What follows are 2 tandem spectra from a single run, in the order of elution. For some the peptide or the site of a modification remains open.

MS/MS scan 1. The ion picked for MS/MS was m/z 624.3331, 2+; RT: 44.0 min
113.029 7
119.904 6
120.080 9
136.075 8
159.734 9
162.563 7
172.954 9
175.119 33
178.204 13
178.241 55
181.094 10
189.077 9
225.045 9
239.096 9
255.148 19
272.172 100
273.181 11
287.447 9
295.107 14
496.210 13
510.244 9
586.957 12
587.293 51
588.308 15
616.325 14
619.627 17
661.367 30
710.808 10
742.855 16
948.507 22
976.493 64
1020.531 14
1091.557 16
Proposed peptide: RAPFDLFEPR, probability 0.85
Modified residues: none
Calculated monoisotopic mass: 1246.6459 Da
Mass error: +4.6 ppm
Matched intensity: 52%
Bond coverage: 5 of 9
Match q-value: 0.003
Neutral mass: 1246.652 Da
Annotated peaks:
272.17 → y2
976.49 → b8
587.29 → b5
175.12 → y1
661.37 → y5
255.15 → y2-17
1091.56 → y9
1020.53 → y8
120.08 → imm(F)

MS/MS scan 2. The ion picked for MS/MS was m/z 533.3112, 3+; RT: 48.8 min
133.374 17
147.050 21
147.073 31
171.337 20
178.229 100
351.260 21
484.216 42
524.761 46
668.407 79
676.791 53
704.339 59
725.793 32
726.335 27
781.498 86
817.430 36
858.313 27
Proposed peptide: TSRPLLIIAEDIEK, probability 0.60
Neutral mass: 1596.912 Da
Annotated peaks:
781.50 → b7
668.41 → b6
704.34 → y6
817.43 → y7

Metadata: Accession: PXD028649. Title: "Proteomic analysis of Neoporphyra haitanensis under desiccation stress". Source species: Pyropia haitanensis. The study asks how the intertidal red alga Neoporphyra haitanensis responds at the protein level to desiccation and rehydration cycling. Thalli were air-dried to set relative water contents and then rehydrated. These runs compare fully hydrated thalli with thalli dried to 5% relative water content, using label-free proteomics. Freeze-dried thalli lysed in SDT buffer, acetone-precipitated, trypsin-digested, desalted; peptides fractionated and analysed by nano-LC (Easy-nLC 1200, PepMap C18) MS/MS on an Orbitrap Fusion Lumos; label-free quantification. Sample conditions: material: thalli; treatment: hydrated (control). Protein cleavage by trypsin. Spectra from Orbitrap Fusion Lumos, fragmentation method HCD.